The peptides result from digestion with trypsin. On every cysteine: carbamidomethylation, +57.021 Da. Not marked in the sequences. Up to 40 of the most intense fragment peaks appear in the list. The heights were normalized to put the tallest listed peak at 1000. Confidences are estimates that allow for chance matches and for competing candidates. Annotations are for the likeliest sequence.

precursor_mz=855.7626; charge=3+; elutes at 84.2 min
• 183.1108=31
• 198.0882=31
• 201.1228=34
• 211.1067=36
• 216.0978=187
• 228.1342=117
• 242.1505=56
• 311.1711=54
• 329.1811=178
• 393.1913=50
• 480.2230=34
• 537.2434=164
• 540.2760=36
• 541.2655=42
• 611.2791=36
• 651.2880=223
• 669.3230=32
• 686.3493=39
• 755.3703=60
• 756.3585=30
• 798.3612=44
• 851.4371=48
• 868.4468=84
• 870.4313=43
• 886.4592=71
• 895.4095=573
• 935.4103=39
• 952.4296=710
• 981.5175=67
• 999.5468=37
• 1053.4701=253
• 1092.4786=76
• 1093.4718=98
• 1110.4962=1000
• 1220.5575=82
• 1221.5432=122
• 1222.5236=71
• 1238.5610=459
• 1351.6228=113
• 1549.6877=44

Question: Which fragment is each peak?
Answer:
183.1108,int. SL-H2O
198.0882,int. NT-H2O
201.1228,int. SL
211.1067,b2-NH3+
216.0978,int. NT
228.1342,b2+
242.1505,int. QL
311.1711,b3-H2O+
329.1811,b3+
393.1913,y3+
480.2230,y4+
537.2434,y5+
540.2760,b6-H2O+
541.2655,b6-NH3+
651.2880,y6+
669.3230,b7-NH3+
686.3493,b7+
755.3703,b8-H2O+
756.3585,b8-NH3+
798.3612,y7+
868.4468,b9-H2O+
886.4592,b9+
895.4095,y8+
935.4103,y9-NH3+
952.4296,y9+
999.5468,b10+
1053.4701,y10+
1092.4786,y11-H2O+
1093.4718,y11-NH3+
1110.4962,y11+
1220.5575,y12-H2O+
1221.5432,y12-NH3+
1238.5610,y12+
1549.6877,y15-NH3+

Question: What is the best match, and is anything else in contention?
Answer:
* LNTSAAQSLLSQLQGTGPFNGSSMR | 0.99

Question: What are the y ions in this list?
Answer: y3, y4, y5, y6, y7, y8, y9, y10, y11 and y12.

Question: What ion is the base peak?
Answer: The ion y11+ gives the peak at m/z 1110.4962; it corresponds to the last 11 residues (GTGPFNGSSMR), charge 1+.

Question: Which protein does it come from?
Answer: 26S proteasome regulatory subunit RPN2 (SMACR_08623, A0A8S8ZDR2), residues 1073 to 1097.